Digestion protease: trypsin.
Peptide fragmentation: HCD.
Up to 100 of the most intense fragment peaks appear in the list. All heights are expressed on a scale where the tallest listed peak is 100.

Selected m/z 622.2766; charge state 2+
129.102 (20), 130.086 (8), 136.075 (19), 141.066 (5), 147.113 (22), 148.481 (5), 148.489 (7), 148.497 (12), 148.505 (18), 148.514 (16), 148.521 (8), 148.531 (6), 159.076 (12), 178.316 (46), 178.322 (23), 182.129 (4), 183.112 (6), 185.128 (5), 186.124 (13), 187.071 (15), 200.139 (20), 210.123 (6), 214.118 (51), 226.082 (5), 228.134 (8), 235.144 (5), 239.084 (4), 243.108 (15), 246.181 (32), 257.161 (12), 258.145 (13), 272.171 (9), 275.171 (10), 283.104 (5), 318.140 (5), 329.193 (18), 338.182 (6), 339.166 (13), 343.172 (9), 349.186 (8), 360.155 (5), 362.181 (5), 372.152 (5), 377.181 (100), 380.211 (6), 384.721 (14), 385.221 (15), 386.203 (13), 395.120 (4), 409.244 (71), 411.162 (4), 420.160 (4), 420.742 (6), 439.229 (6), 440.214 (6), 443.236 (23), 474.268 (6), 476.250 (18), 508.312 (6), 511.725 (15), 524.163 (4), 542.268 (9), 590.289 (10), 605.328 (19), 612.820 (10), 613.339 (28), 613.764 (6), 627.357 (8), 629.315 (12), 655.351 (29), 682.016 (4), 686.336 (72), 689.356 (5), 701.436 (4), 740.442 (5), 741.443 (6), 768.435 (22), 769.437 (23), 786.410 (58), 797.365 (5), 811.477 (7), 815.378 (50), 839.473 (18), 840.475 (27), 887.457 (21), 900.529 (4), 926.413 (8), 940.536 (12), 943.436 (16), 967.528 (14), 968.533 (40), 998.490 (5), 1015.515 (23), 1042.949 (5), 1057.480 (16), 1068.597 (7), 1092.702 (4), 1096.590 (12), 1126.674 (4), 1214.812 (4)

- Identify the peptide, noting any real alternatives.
  GENQEGWNGPR
How sure: near certain

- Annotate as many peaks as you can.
  y2 at 272.171; y3 at 329.193; y4 at 443.236; y5 at 629.315; y6 at 686.336; y7 at 815.378; y8 at 943.436; y9 at 1057.480; b2 at 187.071; y7-H2O at 797.365; y8-NH3 at 926.413; b3-H2O at 283.104; b4-H2O at 411.162; a2 at 159.076; parent-NH3^2+ at 613.764
Probably mixed in: RADAGAILAQQK (2+, m/z 621.35): y1 at 147.113; y2 at 275.171; b3 at 343.172; y4 at 474.268; b6 at 542.268; b7 at 655.351; b8 at 768.435; b9 at 839.473; b10 at 967.528